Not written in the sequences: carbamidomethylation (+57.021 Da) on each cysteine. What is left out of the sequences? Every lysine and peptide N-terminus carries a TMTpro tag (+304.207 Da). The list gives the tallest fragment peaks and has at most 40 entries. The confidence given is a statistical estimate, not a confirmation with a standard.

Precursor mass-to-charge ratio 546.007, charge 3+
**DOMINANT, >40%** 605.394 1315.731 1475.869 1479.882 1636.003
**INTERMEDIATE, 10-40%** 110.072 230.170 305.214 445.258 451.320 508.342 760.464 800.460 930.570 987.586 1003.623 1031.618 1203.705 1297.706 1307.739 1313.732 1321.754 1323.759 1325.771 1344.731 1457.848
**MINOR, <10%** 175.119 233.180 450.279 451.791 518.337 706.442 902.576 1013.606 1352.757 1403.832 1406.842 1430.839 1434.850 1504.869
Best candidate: GRIEGLTPGK
Confidence in the match: 0.99
Mods: only the fixed ones | Elemental formula: C60[13C]14H128N16[15N]4O20 | Theoretical neutral mass: 1634.9965 Da | Bonds covered: 6 of 9 | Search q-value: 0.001 | Protein match: Superoxide dismutase [Cu-Zn] (SOD1, A0A9F2QB32) | Neutral mass: 1634.999 Da
Fragment annotation: y1 = 451.320, y2 = 508.342, y3 = 605.394, y4 = 706.442, b2 = 518.337, b4 = 760.464, b6 = 930.570, b7 = 1031.618, y7-H2O = 987.586, b5-NH3 = 800.460, b7-H2O = 1013.606, a6 = 902.576, a7 = 1003.623, p = 1636.003, intact tag = 305.214

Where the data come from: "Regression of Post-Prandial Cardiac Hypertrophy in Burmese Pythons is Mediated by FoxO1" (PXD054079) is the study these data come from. The origin of the sample is Python bivittatus. The sample: material: heart ventricle tissue; mixed: pooled feeding timepoints (TMT multiplex). Enzymatic digestion was performed using trypsin. Instrument: Q Exactive HF-X. The software merged each recognised isotope cluster into one peak at charge 1.